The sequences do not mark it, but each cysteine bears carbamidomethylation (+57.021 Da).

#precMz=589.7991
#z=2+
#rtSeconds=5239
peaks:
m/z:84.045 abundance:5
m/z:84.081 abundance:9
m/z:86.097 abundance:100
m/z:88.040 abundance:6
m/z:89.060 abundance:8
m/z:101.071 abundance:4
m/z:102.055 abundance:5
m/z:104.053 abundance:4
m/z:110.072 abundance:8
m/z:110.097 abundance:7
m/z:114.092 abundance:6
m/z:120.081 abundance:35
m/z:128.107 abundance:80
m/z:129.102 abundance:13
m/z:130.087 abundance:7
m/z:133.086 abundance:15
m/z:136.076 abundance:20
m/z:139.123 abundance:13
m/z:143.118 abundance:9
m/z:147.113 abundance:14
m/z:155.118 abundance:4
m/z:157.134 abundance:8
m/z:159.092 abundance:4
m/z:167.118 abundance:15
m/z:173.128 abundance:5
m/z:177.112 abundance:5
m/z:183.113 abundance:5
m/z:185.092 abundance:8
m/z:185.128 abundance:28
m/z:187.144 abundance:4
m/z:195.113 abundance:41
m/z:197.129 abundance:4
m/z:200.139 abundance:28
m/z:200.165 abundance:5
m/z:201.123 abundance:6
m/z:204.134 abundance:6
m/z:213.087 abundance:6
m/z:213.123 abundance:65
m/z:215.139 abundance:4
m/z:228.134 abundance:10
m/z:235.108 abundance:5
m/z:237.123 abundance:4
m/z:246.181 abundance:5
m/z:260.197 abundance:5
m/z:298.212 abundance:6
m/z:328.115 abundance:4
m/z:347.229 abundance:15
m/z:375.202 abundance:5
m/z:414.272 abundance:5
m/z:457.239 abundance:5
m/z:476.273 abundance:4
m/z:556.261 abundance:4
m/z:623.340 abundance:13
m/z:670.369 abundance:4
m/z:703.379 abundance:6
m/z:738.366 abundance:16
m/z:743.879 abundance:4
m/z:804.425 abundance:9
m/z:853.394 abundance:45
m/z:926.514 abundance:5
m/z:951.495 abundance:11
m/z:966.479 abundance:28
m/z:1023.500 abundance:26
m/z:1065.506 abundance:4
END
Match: (ac)-LGLDDFESLK
ID confidence: 0.99
Next best: n/a
Molecular formula: C53H83N11O19
Monoisotopic mass: 1177.5867 Da
Precursor mass error: -2.6 ppm
Explained intensity: 68%
Protein: Serine/threonine-protein kinase 38-like (STK38L, Q9Y2H1)
Position in protein: 85-94
Protein's organism: Homo sapiens
Neutral mass: 1177.584 Da
Peak identities:
y1 147.113
y2 260.197
y3 347.229
y4 476.273
y5 623.340
y6 738.366
y7 853.394
y8 966.479
y9 1023.500
b2 213.123
b5 556.261
y1-H2O 129.102
y1-NH3 130.087
b2-H2O 195.113
a1 128.107
a2 185.128
a3 298.212
int(SL-CO) 173.128
int(SL-H2O) 183.113
int(SL) 201.123
imm. E-H2O 84.045
imm. K-NH3 84.081
imm. L/I 86.097
imm. D 88.040
imm. E 102.055
imm. F 120.081

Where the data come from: Biological source: Homo sapiens. The sample: strain: A549; material: cells; treatment: TNF-alpha; extract: FLAG-TNF receptor complex pull-down, in-gel digestion; method: SILAC labelling; fraction: 5. Proteins were cut into peptides with trypsin. The spectra were recorded with HCD fragmentation.